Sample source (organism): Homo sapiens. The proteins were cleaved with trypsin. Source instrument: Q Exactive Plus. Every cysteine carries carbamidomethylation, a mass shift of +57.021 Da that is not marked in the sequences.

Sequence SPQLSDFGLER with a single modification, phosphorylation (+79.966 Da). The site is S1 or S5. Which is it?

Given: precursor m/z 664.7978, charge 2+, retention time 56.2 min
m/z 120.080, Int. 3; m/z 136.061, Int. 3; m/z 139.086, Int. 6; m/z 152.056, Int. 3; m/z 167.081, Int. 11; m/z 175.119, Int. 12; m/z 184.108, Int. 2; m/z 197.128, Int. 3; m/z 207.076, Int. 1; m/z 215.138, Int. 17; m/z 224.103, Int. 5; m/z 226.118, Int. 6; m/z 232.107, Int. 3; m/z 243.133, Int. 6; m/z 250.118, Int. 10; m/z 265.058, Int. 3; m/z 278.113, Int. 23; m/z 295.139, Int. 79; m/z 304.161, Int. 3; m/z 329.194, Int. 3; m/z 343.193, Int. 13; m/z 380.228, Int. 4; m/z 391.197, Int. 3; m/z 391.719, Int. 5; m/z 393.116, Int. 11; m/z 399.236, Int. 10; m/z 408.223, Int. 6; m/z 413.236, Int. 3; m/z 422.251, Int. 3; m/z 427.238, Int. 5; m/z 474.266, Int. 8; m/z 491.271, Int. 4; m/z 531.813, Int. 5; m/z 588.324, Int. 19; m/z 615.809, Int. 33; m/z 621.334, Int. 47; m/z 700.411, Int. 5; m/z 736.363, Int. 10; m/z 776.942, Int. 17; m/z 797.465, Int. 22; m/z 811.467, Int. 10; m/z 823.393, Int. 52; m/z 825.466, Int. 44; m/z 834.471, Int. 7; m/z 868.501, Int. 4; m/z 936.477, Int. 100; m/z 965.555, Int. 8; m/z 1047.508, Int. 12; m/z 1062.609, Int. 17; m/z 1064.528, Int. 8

Ion(s) b3 at 393.116, y7 at 823.393 and y8 at 936.477: match for S1, no match for S5. The site is S1: S(+79.97)PQLSDFGLER.

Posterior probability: 99%
What each peak is:
| m/z | ion |
|---|---|
| 936.477 | y8 |
| 295.139 | b3-H3PO4 |
| 823.393 | y7 |
| 621.334 | y5 |
| 615.809 | precursor-H3PO4++ |
| 215.138 | internal-LE-CO |
| 1047.508 | y9-NH3 |
| 175.119 | y1 |
| 393.116 | b3 |
| 167.081 | b2-H3PO4 |
| 736.363 | y6 |
| 399.236 | y3-H2O |
| 1064.528 | y9 |
| 474.266 | y4 |
| 408.223 | b4-H3PO4 |
| 243.133 | internal-LE |
| 226.118 | internal-PQ |
| 304.161 | y2 |
| 265.058 | b2 |
| 120.080 | immonium F |